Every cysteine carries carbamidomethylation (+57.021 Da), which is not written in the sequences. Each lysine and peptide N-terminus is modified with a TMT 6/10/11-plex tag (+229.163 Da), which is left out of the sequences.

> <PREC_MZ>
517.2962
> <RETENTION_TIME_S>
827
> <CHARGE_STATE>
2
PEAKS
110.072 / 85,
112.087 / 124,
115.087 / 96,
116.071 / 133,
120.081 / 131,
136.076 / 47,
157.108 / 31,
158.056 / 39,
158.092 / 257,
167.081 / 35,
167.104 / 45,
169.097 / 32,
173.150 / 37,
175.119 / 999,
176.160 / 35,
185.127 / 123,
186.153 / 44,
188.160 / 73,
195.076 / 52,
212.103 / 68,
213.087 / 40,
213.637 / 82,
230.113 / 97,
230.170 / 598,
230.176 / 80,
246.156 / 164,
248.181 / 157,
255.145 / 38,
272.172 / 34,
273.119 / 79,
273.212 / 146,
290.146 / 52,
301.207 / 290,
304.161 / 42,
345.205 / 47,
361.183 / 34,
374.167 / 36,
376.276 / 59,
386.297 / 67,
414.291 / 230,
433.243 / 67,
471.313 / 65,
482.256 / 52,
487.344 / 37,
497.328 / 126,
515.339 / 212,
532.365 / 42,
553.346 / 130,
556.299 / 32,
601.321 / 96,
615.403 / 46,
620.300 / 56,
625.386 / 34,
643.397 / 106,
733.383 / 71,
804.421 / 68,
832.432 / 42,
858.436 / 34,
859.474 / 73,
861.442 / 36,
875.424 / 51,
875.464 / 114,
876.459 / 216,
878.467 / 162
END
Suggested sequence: ALTQTDR - 99%
Mods: only the fixed ones
Formula: C40[13C]4H77N12[15N]O15
Mass error: +1.1 ppm
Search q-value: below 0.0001
Fragment ions:
R-NH3 immonium: 112.087
y1-H2O: 157.108
y1-NH3: 158.092
y1: 175.119
internal TQ-H2O: 212.103
internal TQ: 230.113
tag ion: 230.170
y2-NH3: 273.119
a1: 273.212
y2: 290.146
b1: 301.207
y3-NH3: 374.167
a2: 386.297
b2: 414.291
a3: 487.344
b3-H2O: 497.328
b3: 515.339
a4: 615.403
y5: 620.300
b4-H2O: 625.386
b4: 643.397
y6: 733.383
b6: 859.474

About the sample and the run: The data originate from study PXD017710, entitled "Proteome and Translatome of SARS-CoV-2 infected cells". Sample source (organism): Homo sapiens. The sample: run type: fraction series; material: cells; fraction: 2. Proteins were digested with trypsin. Fragmentation: HCD; instrument: Q Exactive HF.